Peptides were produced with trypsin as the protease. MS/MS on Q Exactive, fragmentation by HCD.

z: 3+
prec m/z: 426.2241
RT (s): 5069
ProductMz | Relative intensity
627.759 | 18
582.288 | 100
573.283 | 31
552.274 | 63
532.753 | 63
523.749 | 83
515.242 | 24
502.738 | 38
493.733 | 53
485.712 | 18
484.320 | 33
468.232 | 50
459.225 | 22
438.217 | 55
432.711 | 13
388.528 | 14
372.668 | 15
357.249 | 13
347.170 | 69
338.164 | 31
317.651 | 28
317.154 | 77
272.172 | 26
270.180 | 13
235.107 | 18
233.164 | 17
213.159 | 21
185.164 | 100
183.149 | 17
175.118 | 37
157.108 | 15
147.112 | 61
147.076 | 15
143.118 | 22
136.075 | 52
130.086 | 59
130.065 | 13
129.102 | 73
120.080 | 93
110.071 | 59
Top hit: LVELEAAQLPR and a calcium ion in place of two protons (+37.947 Da), position not fixed by the fragments
Probability: 60%
Measured neutral mass: 1275.650 Da
Peak labels:
157.108	y1-H2O+
175.118	y1+
185.164	a2+
213.159	b2+
272.172	y2+
388.528	y10+++
459.225	y8-H2O++
468.232	y8++
523.749	y9-H2O++
532.753	y9++
573.283	y10-H2O++
582.288	y10++